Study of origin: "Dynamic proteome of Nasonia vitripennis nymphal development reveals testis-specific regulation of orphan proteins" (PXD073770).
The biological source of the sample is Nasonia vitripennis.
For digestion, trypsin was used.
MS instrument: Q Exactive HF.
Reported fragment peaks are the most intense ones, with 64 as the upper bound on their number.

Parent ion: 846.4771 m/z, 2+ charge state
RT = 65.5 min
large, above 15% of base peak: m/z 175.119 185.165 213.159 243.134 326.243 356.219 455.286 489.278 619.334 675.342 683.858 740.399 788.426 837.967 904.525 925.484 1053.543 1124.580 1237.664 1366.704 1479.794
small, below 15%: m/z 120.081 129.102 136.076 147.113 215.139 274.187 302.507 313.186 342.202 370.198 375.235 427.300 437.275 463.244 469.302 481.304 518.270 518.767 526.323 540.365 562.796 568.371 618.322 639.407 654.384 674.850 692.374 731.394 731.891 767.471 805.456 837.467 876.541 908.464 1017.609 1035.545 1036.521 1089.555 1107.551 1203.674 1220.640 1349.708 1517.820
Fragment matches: y1 +R at 175.119, y2 +V at 274.187, y3 +T at 375.235, y4 +N at 489.278, y5 +E at 618.322, y6 +G at 675.342, y7 +L at 788.426, y8 +H at 925.484, y8^2 at 463.244, y9 +Q at 1053.543, y10 +A at 1124.580, y10^2 at 562.796, y11 +I at 1237.664, y11^2 at 619.334, y12 +E at 1366.704, y12^2 at 683.858, y13 +L at 1479.794, y13^2 at 740.399, b2 +LV at 213.159, b3 +L at 326.243, b4 +E at 455.286, b5 +I at 568.371, b6 +A at 639.407, b7 +Q at 767.471, b8 +H at 904.525, b9 +L at 1017.609, b11 +GE at 1203.674, b14 +NTV at 1517.820, y8-NH3 at 908.464, y9-NH3 at 1036.521, y9-H2O^2 at 518.270, y9-NH3^2 at 518.767, y10-NH3 at 1107.551, y11-NH3 at 1220.640, y12-H2O^2 at 674.850, y13-H2O^2 at 731.394, y13-NH3^2 at 731.891, b4-H2O at 437.275, a2 at 185.165, parent-H2O^2 at 837.467, parent-NH3^2 at 837.967, internal LE-CO at 215.139, internal LE at 243.134, internal IAQ at 313.186, internal VLE at 342.202, internal LEI at 356.219
Match: LVLEIAQHLGENTVR - 0.99
Modifications: none | Calculated mass: 1690.9366 Da | Mass error: +1.8 ppm | Share of listed intensity explained: 92% | Source protein: ATP synthase subunit beta (A0A7M6UFJ1) | Position in protein: 86-100 | Neutral mass: 1690.940 Da